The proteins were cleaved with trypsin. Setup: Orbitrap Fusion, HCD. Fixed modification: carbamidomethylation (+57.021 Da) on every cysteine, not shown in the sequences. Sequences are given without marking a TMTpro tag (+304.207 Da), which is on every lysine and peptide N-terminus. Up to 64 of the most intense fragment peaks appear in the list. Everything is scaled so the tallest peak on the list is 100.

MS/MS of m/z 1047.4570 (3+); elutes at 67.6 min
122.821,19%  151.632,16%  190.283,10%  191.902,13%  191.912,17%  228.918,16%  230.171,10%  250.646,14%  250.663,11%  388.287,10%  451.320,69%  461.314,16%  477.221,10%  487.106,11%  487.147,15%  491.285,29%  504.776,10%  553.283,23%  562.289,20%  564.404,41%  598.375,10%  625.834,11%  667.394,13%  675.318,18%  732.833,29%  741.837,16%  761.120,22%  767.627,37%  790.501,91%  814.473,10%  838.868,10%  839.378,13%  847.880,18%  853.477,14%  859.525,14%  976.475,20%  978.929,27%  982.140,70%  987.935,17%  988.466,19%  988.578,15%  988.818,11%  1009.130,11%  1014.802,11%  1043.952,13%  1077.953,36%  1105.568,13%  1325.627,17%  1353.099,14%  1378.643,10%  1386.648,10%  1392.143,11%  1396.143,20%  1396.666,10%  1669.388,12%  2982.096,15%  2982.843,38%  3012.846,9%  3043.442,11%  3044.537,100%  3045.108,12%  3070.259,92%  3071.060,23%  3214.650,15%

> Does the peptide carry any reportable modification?
Yes, phosphorylation on S3 and phosphorylation on S15.

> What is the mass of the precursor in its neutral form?
3139.349 Da, where the mass equals 3 times (m/z − 1.00728).

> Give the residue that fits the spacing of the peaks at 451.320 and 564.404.
The difference is 113.084, which corresponds to leucine or isoleucine (L/I), residue mass 113.084.

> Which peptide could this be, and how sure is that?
{"RHS(ph)WHDEDDETFDES(ph)PELK": "high, 85%", "RHSWHDEDDET(ph)FDES(ph)PELK": "very low, 15%"}

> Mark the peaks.
451.32: y1 | 461.31: b1 | 553.28: b6-H3PO4(2+) | 564.40: y2 | 598.38: b2 | 625.83: y8-H3PO4(2+) | 667.39: b3-H3PO4 | 675.32: b8-H3PO4(2+) | 732.83: b9-H3PO4(2+) | 790.50: y4 | 838.87: y11-NH3(2+) | 847.88: b11-H3PO4(2+) | 853.48: b4-H3PO4 | 859.53: y5-H3PO4 | 978.93: b13-H3PO4(2+) | 1014.80: precursor-H3PO4(3+) | 1105.57: b6-H3PO4

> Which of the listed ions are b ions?
b1 and b2.